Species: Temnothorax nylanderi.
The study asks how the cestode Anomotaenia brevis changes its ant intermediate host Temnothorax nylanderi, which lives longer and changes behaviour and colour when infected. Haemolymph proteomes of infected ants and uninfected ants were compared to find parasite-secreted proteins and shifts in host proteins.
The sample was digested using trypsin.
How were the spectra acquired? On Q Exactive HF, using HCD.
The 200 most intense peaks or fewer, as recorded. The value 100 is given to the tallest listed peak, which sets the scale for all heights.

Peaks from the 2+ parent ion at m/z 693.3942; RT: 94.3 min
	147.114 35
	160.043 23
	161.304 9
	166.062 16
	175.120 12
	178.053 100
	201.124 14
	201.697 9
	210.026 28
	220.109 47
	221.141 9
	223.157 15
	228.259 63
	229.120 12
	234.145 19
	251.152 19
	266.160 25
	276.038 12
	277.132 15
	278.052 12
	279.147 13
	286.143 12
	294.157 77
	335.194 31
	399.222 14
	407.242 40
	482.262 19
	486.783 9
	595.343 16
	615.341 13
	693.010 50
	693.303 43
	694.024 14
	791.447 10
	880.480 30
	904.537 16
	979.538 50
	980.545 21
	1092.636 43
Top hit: [Carbamidomethyl]-VHLVGIDIFTSK (prob. 0.45) / VH[Carbamidomethyl]LVGIDIFTSK (prob. 0.25) / something unlisted (prob. 0.30)
The peaks do not settle the modification site.
Observed mass: 1384.774 Da
Fragment annotation (top candidate): 294.157 (b(2)), 979.538 (y(9)), 1092.636 (y(10)), 407.242 (b(3)), 147.114 (y(1)), 335.194 (y(3)), 880.480 (y(8)), 266.160 (a(2)), 980.545 (y(9) 13C), 482.262 (y(4)), 251.152 (int. HL), 234.145 (y(2)), 904.537 (b(8)), 595.343 (y(5)), 223.157 (int. HL-CO), 399.222 (int. GIDI), 201.124 (int. ID-CO), 286.143 (int. GID), 229.120 (int. ID), 791.447 (b(7))